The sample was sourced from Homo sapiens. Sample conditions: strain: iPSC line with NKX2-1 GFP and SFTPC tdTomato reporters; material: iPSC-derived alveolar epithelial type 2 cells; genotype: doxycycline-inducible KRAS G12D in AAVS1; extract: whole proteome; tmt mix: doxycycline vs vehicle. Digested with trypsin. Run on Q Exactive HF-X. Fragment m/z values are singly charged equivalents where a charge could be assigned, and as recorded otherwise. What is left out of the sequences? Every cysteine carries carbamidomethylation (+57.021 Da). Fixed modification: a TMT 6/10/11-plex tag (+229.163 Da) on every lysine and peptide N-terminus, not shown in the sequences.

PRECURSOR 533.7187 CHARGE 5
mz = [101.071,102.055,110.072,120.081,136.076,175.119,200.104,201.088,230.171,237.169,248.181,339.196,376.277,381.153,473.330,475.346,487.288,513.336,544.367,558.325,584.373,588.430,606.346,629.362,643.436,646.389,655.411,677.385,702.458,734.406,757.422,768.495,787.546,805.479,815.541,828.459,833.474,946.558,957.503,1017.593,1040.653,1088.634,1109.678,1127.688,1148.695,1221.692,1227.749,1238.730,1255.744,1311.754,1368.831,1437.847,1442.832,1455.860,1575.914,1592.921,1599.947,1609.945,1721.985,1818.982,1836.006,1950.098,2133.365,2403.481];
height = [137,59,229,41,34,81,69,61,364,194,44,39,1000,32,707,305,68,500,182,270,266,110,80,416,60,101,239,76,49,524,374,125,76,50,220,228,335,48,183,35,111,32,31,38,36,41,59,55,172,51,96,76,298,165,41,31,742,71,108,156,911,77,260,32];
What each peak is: 376.277 = y1 +K; 475.346 = y2 +V; 588.430 = y3 +L; 702.458 = b2 +DK; 815.541 = b3 +L; 1040.653 = b5 +PQ; 1127.688 = b6 +S; 1255.744 = b7 +Q; 1368.831 = b8 +L; 1455.860 = b9 +S; 1592.921 = b10 +H; 1836.006 = b12 +QD; 1109.678 = b6-H2O; 1437.847 = b9-H2O; 1818.982 = b12-NH3; 787.546 = a3; 1227.749 = a7; 381.153 = internal-HQD; 101.071 = imm(Q); 110.072 = imm(H); 230.171 = cleaved tag
Best match: DKLPQSQLSHQDLQLVK (confidence 99%)
Modified residues: only the fixed ones
Molecular formula: C110[13C]12H205N28[15N]3O34
Calculated monoisotopic mass: 2663.5579 Da
Bonds covered: 12 of 16
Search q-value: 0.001
From protein: Ribosomal protein S6 kinase alpha-1 (RPS6KA1, Q15418)
Protein positions: 679-695
Protein's organism: Homo sapiens
Stretches of unproven order: D1-K2, P4-Q5, Q11-D12, L13-Q14